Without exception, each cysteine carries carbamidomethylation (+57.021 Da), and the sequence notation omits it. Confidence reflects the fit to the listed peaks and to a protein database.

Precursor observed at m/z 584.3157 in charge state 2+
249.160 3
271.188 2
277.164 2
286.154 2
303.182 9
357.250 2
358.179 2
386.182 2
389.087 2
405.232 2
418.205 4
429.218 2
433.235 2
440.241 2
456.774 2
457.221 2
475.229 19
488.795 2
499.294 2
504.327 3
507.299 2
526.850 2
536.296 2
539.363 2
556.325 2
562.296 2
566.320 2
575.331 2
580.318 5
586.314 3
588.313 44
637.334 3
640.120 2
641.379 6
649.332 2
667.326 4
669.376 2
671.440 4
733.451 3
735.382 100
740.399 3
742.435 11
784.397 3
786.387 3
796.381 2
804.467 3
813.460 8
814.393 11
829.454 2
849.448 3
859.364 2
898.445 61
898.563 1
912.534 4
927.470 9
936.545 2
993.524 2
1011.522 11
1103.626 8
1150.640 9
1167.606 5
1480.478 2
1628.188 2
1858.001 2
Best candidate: GVLYFLGDQR - 99%
Modified residues: none
Molecular formula: C54H82N14O15
Precursor error: +7.2 ppm
Backbone bonds with an ion: 7 of 9
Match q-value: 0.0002
Protein match: Uncharacterized protein (AM587_10013494, W2GVF3)
Taxon: Phytophthora nicotianae
Measured neutral mass: 1166.617 Da
Fragment assignments:
249.160 3 ?
271.188 2 ?
277.164 2 ?
286.154 2 y2-NH3+
303.182 9 y2+
357.250 2 ?
358.179 2 ?
386.182 2 ?
389.087 2 ?
405.232 2 ?
418.205 4 y3+
429.218 2 ?
433.235 2 ?
440.241 2 ?
456.774 2 ?
457.221 2 y4-H2O+
475.229 19 y4+
488.795 2 ?
499.294 2 ?
504.327 3 ?
507.299 2 ?
526.850 2 ?
536.296 2 ?
539.363 2 ?
556.325 2 ?
562.296 2 b5-H2O+
566.320 2 ?
575.331 2 ?
580.318 5 b5+
586.314 3 ?
588.313 44 y5+
637.334 3 ?
640.120 2 ?
641.379 6 ?
649.332 2 ?
667.326 4 ?
669.376 2 ?
671.440 4 ?
733.451 3 ?
735.382 100 y6+
740.399 3 ?
742.435 11 ?
784.397 3 ?
786.387 3 ?
796.381 2 ?
804.467 3 ?
813.460 8 ?
814.393 11 ?
829.454 2 ?
849.448 3 ?
859.364 2 ?
898.445 61 y7+
898.563 1 ?
912.534 4 ?
927.470 9 ?
936.545 2 ?
993.524 2 y8-H2O+
1011.522 11 y8+
1103.626 8 ?
1150.640 9 ?
1167.606 5 ?
1480.478 2 ?
1628.188 2 ?
1858.001 2 ?

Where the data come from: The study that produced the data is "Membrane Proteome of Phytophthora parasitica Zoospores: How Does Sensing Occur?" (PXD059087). The biological source of the sample is Phytophthora nicotianae. Sample conditions: material: zoospore flagella membrane fraction; time: zoospore stage; medium: V8 liquid medium, then 2% water agar for 7 days, zoospores released in water; extract: membrane-enriched (Mem-PER), SDS-PAGE gel band in-gel tryptic digest. Digestion of the proteins employed trypsin. Instrument | timsTOF Pro.